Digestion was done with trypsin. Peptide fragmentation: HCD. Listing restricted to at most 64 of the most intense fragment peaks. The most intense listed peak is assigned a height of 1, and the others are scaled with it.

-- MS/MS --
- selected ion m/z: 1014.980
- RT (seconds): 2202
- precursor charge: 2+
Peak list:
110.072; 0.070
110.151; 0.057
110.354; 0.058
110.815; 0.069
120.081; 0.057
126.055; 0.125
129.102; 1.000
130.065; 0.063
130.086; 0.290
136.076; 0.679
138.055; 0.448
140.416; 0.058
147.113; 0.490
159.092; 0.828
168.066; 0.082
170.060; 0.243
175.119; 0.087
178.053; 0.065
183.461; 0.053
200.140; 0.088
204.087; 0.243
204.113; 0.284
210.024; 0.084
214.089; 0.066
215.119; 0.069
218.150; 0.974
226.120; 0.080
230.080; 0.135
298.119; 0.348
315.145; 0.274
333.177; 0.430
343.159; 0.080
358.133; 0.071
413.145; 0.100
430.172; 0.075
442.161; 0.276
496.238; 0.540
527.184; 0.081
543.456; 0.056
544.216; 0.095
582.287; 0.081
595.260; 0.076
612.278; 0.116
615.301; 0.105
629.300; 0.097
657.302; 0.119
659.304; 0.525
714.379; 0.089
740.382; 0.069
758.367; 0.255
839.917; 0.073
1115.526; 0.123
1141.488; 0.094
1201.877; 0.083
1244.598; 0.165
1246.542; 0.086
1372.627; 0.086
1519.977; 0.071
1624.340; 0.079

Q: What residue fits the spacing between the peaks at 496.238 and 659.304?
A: A gap of 163.066 fits tyrosine (Y), residue mass 163.063.

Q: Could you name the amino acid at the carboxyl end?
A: K = lysine.

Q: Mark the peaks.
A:
147.113 → y1
218.150 → y2
333.177 → y3
496.238 → y4
659.304 → y5
758.367 → y6
1115.526 → y9
315.145 → b2
430.172 → b3
544.216 → b4
657.302 → b5
129.102 → y1-H2O
130.086 → y1-NH3
200.140 → y2-H2O
298.119 → b2-NH3
413.145 → b3-NH3
527.184 → b4-NH3
1141.488 → b9-NH3
629.300 → a5
230.080 → int DN
343.159 → int DNI
358.133 → int QDN
442.161 → int YYD
136.076 → imm Y
159.092 → imm W

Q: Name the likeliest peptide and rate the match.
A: WQDNIKEEDIVYYDAK
Match probability: 0.99

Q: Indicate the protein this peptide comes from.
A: Voltage-dependent calcium channel subunit alpha-2/delta-2 (CACNA2D2, Q9NY47), residues 150 to 165.